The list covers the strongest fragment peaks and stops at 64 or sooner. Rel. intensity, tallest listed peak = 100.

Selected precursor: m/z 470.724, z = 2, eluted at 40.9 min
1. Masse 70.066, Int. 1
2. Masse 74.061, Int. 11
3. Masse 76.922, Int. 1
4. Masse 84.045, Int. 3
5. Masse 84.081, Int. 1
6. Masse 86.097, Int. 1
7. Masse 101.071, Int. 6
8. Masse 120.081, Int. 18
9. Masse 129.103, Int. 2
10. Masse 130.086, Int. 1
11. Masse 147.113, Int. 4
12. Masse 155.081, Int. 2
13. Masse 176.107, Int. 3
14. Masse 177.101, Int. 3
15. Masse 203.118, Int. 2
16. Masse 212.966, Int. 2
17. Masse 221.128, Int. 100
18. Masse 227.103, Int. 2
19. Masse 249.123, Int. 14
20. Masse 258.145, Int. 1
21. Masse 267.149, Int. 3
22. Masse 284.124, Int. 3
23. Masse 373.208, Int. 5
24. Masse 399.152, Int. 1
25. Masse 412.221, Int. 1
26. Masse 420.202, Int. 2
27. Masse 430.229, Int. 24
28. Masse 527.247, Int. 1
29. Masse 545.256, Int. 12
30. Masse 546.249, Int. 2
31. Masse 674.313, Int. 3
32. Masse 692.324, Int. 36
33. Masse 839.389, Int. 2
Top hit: TFFDGPEK
Reliability: 0.99
Monoisotopic mass: 939.4338 Da | Bonds covered: 6 of 7 | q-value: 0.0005 | Organism: Bos taurus | Stretches of unproven order: P6-E7
What each peak is: 147.113 -> y_1, 373.208 -> y_3, 430.229 -> y_4, 545.256 -> y_5, 692.324 -> y_6, 839.389 -> y_7, 420.202 -> y_7²⁺, 249.123 -> b_2, 129.103 -> y_1-H2O, 130.086 -> y_1-NH3, 258.145 -> y_2-H2O, 412.221 -> y_4-H2O, 527.247 -> y_5-H2O, 674.313 -> y_6-H2O, 74.061 -> a_1, 221.128 -> a_2, 155.081 -> internal GP, 227.103 -> internal PE, 284.124 -> internal GPE, 399.152 -> internal DGPE, 70.066 -> imm(P), 84.045 -> imm(E-H2O), 84.081 -> imm(K-NH3), 120.081 -> imm(F)

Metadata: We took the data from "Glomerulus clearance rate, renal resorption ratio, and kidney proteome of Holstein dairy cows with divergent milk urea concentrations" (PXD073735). Source organism: Bos taurus. Sample details: strain: German Holstein; material: kidney cortex and medulla; medium: total mixed ration, 15% crude protein. enzyme=trypsin. MS used: Q Exactive HF.